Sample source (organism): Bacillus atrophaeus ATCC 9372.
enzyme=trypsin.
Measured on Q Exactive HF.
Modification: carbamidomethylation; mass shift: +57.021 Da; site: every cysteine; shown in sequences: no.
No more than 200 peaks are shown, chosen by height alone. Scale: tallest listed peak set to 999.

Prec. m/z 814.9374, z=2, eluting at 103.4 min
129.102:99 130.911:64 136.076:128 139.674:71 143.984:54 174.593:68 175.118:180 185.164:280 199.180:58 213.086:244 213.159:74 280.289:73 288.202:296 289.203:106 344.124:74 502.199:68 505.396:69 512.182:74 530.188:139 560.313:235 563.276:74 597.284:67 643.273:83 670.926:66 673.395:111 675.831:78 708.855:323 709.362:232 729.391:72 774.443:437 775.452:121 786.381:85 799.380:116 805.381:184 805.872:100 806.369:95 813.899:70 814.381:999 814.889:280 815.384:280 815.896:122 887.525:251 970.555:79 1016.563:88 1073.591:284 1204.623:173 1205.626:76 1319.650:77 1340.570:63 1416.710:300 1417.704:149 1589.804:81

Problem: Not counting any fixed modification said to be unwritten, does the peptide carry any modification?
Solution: No, nothing to report.

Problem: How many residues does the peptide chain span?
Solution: It has 15 residues.

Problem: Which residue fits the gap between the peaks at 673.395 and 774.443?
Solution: The residue matching the gap of 101.048 is threonine (T), residue mass 101.048.

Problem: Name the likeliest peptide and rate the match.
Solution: VIPDMGEITIGQTVR (very strong)

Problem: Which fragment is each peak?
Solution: 175.118 [y1]; 560.313 [y5]; 673.395 [y6]; 774.443 [y7]; 887.525 [y8]; 1016.563 [y9]; 1073.591 [y10]; 1204.623 [y11]; 1319.650 [y12]; 1416.710 [y13]; 708.855 [y13²⁺]; 213.159 [b2]; 185.164 [a2]; 213.086 [int. PD]; 344.124 [int. PDM]; 530.188 [int. PDMGE]; 643.273 [int. PDMGEI]; 709.362 [y13²⁺ M+1]; 775.452 [y7 M+1]; 1205.626 [y11 M+1]; 1417.704 [y13 M+1]

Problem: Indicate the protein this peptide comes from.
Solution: ABC protein involved in RecA-independent precise excision of transposons (BATR1942_01285, A0ABN3Z5H3), residues 368 to 382.

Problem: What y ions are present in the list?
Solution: y1, y5, y6, y7, y8, y9, y10, y11, y12 and y13.